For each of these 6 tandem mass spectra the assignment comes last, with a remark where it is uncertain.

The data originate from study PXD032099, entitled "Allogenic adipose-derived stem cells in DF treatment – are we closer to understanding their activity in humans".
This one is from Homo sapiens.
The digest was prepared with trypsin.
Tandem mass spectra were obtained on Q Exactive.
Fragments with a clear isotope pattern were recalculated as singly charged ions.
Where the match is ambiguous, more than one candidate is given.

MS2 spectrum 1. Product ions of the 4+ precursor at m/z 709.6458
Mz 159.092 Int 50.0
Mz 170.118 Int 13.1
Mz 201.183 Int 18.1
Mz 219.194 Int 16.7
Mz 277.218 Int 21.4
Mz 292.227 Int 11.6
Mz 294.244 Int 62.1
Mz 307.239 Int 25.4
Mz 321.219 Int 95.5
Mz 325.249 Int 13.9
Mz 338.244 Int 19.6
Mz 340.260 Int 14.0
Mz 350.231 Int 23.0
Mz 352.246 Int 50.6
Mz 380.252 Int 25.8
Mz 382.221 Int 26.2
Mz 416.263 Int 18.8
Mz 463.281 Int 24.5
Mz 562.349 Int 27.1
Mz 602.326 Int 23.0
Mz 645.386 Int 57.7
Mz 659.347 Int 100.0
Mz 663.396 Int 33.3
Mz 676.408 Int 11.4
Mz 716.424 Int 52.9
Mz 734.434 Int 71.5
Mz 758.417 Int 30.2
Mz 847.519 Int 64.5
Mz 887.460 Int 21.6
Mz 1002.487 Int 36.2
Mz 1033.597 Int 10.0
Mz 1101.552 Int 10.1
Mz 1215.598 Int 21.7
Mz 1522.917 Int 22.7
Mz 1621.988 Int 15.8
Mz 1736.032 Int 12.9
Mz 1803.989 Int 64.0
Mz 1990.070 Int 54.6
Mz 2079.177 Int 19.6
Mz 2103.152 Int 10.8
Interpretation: [+304.2054]-SASLK[+304.2054]NVDAAVSPRGAAAQAGER picked at isotope +1
Est. probability: 50%
Explained peaks:
Mz 159.092 Int 50.0 <?>
Mz 170.118 Int 13.1 <?>
Mz 201.183 Int 18.1 <?>
Mz 219.194 Int 16.7 <?>
Mz 277.218 Int 21.4 <?>
Mz 292.227 Int 11.6 <?>
Mz 294.244 Int 62.1 <?>
Mz 307.239 Int 25.4 <?>
Mz 321.219 Int 95.5 <?>
Mz 325.249 Int 13.9 <?>
Mz 338.244 Int 19.6 <?>
Mz 340.260 Int 14.0 <?>
Mz 350.231 Int 23.0 <?>
Mz 352.246 Int 50.6 <?>
Mz 380.252 Int 25.8 <?>
Mz 382.221 Int 26.2 <?>
Mz 416.263 Int 18.8 <?>
Mz 463.281 Int 24.5 <b2>
Mz 562.349 Int 27.1 <?>
Mz 602.326 Int 23.0 <?>
Mz 645.386 Int 57.7 <b4-H2O>
Mz 659.347 Int 100.0 <?>
Mz 663.396 Int 33.3 <b4>
Mz 676.408 Int 11.4 <?>
Mz 716.424 Int 52.9 <?>
Mz 734.434 Int 71.5 <?>
Mz 758.417 Int 30.2 <?>
Mz 847.519 Int 64.5 <?>
Mz 887.460 Int 21.6 <?>
Mz 1002.487 Int 36.2 <?>
Mz 1033.597 Int 10.0 <?>
Mz 1101.552 Int 10.1 <?>
Mz 1215.598 Int 21.7 <?>
Mz 1522.917 Int 22.7 <?>
Mz 1621.988 Int 15.8 <?>
Mz 1736.032 Int 12.9 <?>
Mz 1803.989 Int 64.0 <?>
Mz 1990.070 Int 54.6 <?>
Mz 2079.177 Int 19.6 <?>
Mz 2103.152 Int 10.8 <?>

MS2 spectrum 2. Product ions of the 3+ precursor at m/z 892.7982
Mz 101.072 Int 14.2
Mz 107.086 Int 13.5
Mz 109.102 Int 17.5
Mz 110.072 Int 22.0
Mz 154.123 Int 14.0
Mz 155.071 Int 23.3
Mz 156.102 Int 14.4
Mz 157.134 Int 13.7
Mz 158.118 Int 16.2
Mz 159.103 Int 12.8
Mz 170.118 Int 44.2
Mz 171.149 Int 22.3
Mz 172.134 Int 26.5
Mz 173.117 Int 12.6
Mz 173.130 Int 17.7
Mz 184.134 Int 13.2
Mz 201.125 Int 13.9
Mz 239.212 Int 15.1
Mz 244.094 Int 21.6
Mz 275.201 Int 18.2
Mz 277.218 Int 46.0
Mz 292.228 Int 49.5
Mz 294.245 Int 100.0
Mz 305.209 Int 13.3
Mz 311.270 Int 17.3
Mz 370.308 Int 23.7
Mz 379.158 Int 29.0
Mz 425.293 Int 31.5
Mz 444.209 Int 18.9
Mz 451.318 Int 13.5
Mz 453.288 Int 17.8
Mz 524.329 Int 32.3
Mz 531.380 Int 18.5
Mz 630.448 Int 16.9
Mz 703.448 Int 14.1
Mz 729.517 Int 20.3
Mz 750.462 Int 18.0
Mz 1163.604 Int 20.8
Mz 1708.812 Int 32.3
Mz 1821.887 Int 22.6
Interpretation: [+304.2054]-LLVVPENEN[+0.9840]RMEDRLAETSR
Est. probability: 45%
Not ruled out: [+304.2054]-LLVVPEN[+0.9840]ENRMEDRLAETSR, probability 15%
Explained peaks (best match):
Mz 101.072 Int 14.2 <?>
Mz 107.086 Int 13.5 <?>
Mz 109.102 Int 17.5 <?>
Mz 110.072 Int 22.0 <?>
Mz 154.123 Int 14.0 <?>
Mz 155.071 Int 23.3 <?>
Mz 156.102 Int 14.4 <?>
Mz 157.134 Int 13.7 <?>
Mz 158.118 Int 16.2 <?>
Mz 159.103 Int 12.8 <?>
Mz 170.118 Int 44.2 <?>
Mz 171.149 Int 22.3 <?>
Mz 172.134 Int 26.5 <?>
Mz 173.117 Int 12.6 <?>
Mz 173.130 Int 17.7 <?>
Mz 184.134 Int 13.2 <?>
Mz 201.125 Int 13.9 <?>
Mz 239.212 Int 15.1 <?>
Mz 244.094 Int 21.6 <?>
Mz 275.201 Int 18.2 <?>
Mz 277.218 Int 46.0 <?>
Mz 292.228 Int 49.5 <?>
Mz 294.245 Int 100.0 <?>
Mz 305.209 Int 13.3 <?>
Mz 311.270 Int 17.3 <?>
Mz 370.308 Int 23.7 <?>
Mz 379.158 Int 29.0 <?>
Mz 425.293 Int 31.5 <?>
Mz 444.209 Int 18.9 <?>
Mz 451.318 Int 13.5 <?>
Mz 453.288 Int 17.8 <?>
Mz 524.329 Int 32.3 <?>
Mz 531.380 Int 18.5 <b2>
Mz 630.448 Int 16.9 <b3>
Mz 703.448 Int 14.1 <?>
Mz 729.517 Int 20.3 <b4>
Mz 750.462 Int 18.0 <?>
Mz 1163.604 Int 20.8 <?>
Mz 1708.812 Int 32.3 <?>
Mz 1821.887 Int 22.6 <?>

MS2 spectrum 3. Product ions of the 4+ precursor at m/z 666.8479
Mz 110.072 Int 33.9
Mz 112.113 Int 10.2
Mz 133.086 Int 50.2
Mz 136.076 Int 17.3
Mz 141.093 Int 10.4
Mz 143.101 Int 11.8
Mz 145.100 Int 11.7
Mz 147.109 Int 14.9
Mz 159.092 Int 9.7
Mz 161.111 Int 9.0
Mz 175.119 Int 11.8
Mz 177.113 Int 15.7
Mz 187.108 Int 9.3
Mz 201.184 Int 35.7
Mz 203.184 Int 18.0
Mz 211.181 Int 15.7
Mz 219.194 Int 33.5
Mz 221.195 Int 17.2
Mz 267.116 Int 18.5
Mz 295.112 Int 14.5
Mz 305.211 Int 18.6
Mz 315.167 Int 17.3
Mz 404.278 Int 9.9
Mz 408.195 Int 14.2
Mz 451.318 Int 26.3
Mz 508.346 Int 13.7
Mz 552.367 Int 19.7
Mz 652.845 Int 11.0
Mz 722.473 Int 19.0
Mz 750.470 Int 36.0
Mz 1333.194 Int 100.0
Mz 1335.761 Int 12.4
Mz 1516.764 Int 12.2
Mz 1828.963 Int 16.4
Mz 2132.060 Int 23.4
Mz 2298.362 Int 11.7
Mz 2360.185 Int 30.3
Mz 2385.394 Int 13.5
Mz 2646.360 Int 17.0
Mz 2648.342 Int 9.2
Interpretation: [+304.2054]-IDSSEGVRPDGFAHIRDFVSR
Est. probability: 80%
Explained peaks:
Mz 110.072 Int 33.9 <Imm-H>
Mz 112.113 Int 10.2 <?>
Mz 133.086 Int 50.2 <?>
Mz 136.076 Int 17.3 <?>
Mz 141.093 Int 10.4 <?>
Mz 143.101 Int 11.8 <?>
Mz 145.100 Int 11.7 <?>
Mz 147.109 Int 14.9 <?>
Mz 159.092 Int 9.7 <?>
Mz 161.111 Int 9.0 <?>
Mz 175.119 Int 11.8 <y1>
Mz 177.113 Int 15.7 <?>
Mz 187.108 Int 9.3 <?>
Mz 201.184 Int 35.7 <?>
Mz 203.184 Int 18.0 <?>
Mz 211.181 Int 15.7 <?>
Mz 219.194 Int 33.5 <?>
Mz 221.195 Int 17.2 <?>
Mz 267.116 Int 18.5 <?>
Mz 295.112 Int 14.5 <?>
Mz 305.211 Int 18.6 <cleaved tag>
Mz 315.167 Int 17.3 <?>
Mz 404.278 Int 9.9 <?>
Mz 408.195 Int 14.2 <?>
Mz 451.318 Int 26.3 <?>
Mz 508.346 Int 13.7 <?>
Mz 552.367 Int 19.7 <?>
Mz 652.845 Int 11.0 <y11^2>
Mz 722.473 Int 19.0 <?>
Mz 750.470 Int 36.0 <?>
Mz 1333.194 Int 100.0 <?>
Mz 1335.761 Int 12.4 <?>
Mz 1516.764 Int 12.2 <y13>
Mz 1828.963 Int 16.4 <y16>
Mz 2132.060 Int 23.4 <y19>
Mz 2298.362 Int 11.7 <?>
Mz 2360.185 Int 30.3 <?>
Mz 2385.394 Int 13.5 <?>
Mz 2646.360 Int 17.0 <?>
Mz 2648.342 Int 9.2 <?>

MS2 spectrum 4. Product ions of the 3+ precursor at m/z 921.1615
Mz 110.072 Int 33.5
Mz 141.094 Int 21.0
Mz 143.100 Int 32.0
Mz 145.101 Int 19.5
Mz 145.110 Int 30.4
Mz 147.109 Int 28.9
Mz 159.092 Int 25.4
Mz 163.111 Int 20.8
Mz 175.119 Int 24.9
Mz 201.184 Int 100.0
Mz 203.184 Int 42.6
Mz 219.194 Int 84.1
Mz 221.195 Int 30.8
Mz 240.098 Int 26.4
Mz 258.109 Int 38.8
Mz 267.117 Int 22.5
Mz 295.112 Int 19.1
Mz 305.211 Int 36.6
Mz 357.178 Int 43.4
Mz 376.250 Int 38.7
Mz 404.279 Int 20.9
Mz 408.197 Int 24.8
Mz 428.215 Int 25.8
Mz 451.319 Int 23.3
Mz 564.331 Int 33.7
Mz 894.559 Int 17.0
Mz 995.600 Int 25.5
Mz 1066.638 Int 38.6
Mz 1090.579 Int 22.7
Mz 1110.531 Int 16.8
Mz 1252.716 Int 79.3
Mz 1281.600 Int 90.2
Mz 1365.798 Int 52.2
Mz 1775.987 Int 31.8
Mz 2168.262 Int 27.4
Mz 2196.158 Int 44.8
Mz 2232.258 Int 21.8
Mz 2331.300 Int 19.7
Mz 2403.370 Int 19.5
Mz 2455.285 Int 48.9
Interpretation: [+304.2054]-ASTPNGYDNGIIWATWK[+304.2054]TR picked at isotope +2
Est. probability: 99%
Molecular formula: C111[13C]14H191N33[15N]2O35
Calculated mass: 2758.4652 Da
Explained peaks:
Mz 110.072 Int 33.5 <?>
Mz 141.094 Int 21.0 <?>
Mz 143.100 Int 32.0 <?>
Mz 145.101 Int 19.5 <?>
Mz 145.110 Int 30.4 <?>
Mz 147.109 Int 28.9 <?>
Mz 159.092 Int 25.4 <Imm-W>
Mz 163.111 Int 20.8 <?>
Mz 175.119 Int 24.9 <y1>
Mz 201.184 Int 100.0 <?>
Mz 203.184 Int 42.6 <?>
Mz 219.194 Int 84.1 <?>
Mz 221.195 Int 30.8 <?>
Mz 240.098 Int 26.4 <?>
Mz 258.109 Int 38.8 <?>
Mz 267.117 Int 22.5 <?>
Mz 295.112 Int 19.1 <?>
Mz 305.211 Int 36.6 <cleaved tag>
Mz 357.178 Int 43.4 <?>
Mz 376.250 Int 38.7 <b1>
Mz 404.279 Int 20.9 <?>
Mz 408.197 Int 24.8 <?>
Mz 428.215 Int 25.8 <?>
Mz 451.319 Int 23.3 <?>
Mz 564.331 Int 33.7 <b3>
Mz 894.559 Int 17.0 <y4>
Mz 995.600 Int 25.5 <y5>
Mz 1066.638 Int 38.6 <y6>
Mz 1090.579 Int 22.7 <?>
Mz 1110.531 Int 16.8 <b8>
Mz 1252.716 Int 79.3 <y7>
Mz 1281.600 Int 90.2 <b10>
Mz 1365.798 Int 52.2 <y8>
Mz 1775.987 Int 31.8 <?>
Mz 2168.262 Int 27.4 <?>
Mz 2196.158 Int 44.8 <y16>
Mz 2232.258 Int 21.8 <?>
Mz 2331.300 Int 19.7 <?>
Mz 2403.370 Int 19.5 <?>
Mz 2455.285 Int 48.9 <?>

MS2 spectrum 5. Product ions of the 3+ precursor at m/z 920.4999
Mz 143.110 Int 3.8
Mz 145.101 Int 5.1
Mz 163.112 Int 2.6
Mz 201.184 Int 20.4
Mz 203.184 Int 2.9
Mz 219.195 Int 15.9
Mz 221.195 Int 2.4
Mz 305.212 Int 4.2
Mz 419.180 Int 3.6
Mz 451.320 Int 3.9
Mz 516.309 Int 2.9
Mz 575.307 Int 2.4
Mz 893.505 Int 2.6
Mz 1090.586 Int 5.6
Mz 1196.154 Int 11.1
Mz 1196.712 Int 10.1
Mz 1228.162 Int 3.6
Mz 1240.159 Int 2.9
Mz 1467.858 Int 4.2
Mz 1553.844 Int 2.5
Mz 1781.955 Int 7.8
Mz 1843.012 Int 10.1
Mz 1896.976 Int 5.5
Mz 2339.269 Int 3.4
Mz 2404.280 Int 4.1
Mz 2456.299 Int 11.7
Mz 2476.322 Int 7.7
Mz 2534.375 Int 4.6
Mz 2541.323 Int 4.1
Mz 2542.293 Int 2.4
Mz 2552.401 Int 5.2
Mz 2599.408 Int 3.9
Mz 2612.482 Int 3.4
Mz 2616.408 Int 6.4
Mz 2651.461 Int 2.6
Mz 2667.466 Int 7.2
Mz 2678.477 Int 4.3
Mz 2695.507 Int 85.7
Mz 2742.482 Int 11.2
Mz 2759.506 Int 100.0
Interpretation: M[+15.9949]K[+304.2054]GLIDEVNQDFTNRINK[+304.2054]
Est. probability: 90%
Molecular formula: C105[13C]14H199N33[15N]2O37S
Calculated mass: 2758.4897 Da
Error: -4.3 ppm
Explained peaks:
Mz 143.110 Int 3.8 <?>
Mz 145.101 Int 5.1 <?>
Mz 163.112 Int 2.6 <?>
Mz 201.184 Int 20.4 <?>
Mz 203.184 Int 2.9 <?>
Mz 219.195 Int 15.9 <?>
Mz 221.195 Int 2.4 <?>
Mz 305.212 Int 4.2 <cleaved tag>
Mz 419.180 Int 3.6 <?>
Mz 451.320 Int 3.9 <y1>
Mz 516.309 Int 2.9 <?>
Mz 575.307 Int 2.4 <?>
Mz 893.505 Int 2.6 <?>
Mz 1090.586 Int 5.6 <y16^2>
Mz 1196.154 Int 11.1 <?>
Mz 1196.712 Int 10.1 <y7>
Mz 1228.162 Int 3.6 <?>
Mz 1240.159 Int 2.9 <?>
Mz 1467.858 Int 4.2 <?>
Mz 1553.844 Int 2.5 <y10>
Mz 1781.955 Int 7.8 <y12>
Mz 1843.012 Int 10.1 <?>
Mz 1896.976 Int 5.5 <y13>
Mz 2339.269 Int 3.4 <?>
Mz 2404.280 Int 4.1 <?>
Mz 2456.299 Int 11.7 <?>
Mz 2476.322 Int 7.7 <?>
Mz 2534.375 Int 4.6 <?>
Mz 2541.323 Int 4.1 <?>
Mz 2542.293 Int 2.4 <?>
Mz 2552.401 Int 5.2 <?>
Mz 2599.408 Int 3.9 <?>
Mz 2612.482 Int 3.4 <y17>
Mz 2616.408 Int 6.4 <?>
Mz 2651.461 Int 2.6 <?>
Mz 2667.466 Int 7.2 <?>
Mz 2678.477 Int 4.3 <?>
Mz 2695.507 Int 85.7 <?>
Mz 2742.482 Int 11.2 <?>
Mz 2759.506 Int 100.0 <precursor>

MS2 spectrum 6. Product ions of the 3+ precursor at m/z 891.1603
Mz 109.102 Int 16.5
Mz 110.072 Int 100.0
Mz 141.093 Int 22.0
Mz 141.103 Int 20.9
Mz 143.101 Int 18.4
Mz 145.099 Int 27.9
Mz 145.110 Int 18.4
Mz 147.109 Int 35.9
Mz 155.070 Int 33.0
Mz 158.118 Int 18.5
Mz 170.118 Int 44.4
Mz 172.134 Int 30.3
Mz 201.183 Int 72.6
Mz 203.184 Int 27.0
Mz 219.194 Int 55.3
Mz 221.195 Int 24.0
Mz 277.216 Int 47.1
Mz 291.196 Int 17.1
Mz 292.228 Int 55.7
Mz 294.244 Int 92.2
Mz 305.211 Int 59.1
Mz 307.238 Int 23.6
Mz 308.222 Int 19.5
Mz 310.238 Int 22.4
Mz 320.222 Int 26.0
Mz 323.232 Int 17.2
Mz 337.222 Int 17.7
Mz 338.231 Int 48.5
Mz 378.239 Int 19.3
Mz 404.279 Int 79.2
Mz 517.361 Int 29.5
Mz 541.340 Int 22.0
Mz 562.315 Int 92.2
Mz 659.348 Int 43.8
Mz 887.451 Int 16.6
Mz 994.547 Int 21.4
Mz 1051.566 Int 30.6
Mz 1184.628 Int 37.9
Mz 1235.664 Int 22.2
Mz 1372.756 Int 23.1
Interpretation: [+304.2054]-ASM[+15.9949]AAVLTWALALLSAFSATQAR picked at isotope +1
Est. probability: 50%
Not ruled out: [+304.2054]-SDK[+304.2054]MNIFGGFRQMVK[+304.2054] picked at isotope +1, probability 15%
Explained peaks (best match):
Mz 109.102 Int 16.5 <?>
Mz 110.072 Int 100.0 <?>
Mz 141.093 Int 22.0 <?>
Mz 141.103 Int 20.9 <?>
Mz 143.101 Int 18.4 <?>
Mz 145.099 Int 27.9 <?>
Mz 145.110 Int 18.4 <?>
Mz 147.109 Int 35.9 <?>
Mz 155.070 Int 33.0 <?>
Mz 158.118 Int 18.5 <?>
Mz 170.118 Int 44.4 <?>
Mz 172.134 Int 30.3 <?>
Mz 201.183 Int 72.6 <?>
Mz 203.184 Int 27.0 <?>
Mz 219.194 Int 55.3 <?>
Mz 221.195 Int 24.0 <?>
Mz 277.216 Int 47.1 <?>
Mz 291.196 Int 17.1 <?>
Mz 292.228 Int 55.7 <?>
Mz 294.244 Int 92.2 <?>
Mz 305.211 Int 59.1 <cleaved tag>
Mz 307.238 Int 23.6 <?>
Mz 308.222 Int 19.5 <?>
Mz 310.238 Int 22.4 <?>
Mz 320.222 Int 26.0 <?>
Mz 323.232 Int 17.2 <?>
Mz 337.222 Int 17.7 <?>
Mz 338.231 Int 48.5 <?>
Mz 378.239 Int 19.3 <?>
Mz 404.279 Int 79.2 <?>
Mz 517.361 Int 29.5 <?>
Mz 541.340 Int 22.0 <?>
Mz 562.315 Int 92.2 <?>
Mz 659.348 Int 43.8 <?>
Mz 887.451 Int 16.6 <?>
Mz 994.547 Int 21.4 <?>
Mz 1051.566 Int 30.6 <y10>
Mz 1184.628 Int 37.9 <?>
Mz 1235.664 Int 22.2 <y12>
Mz 1372.756 Int 23.1 <?>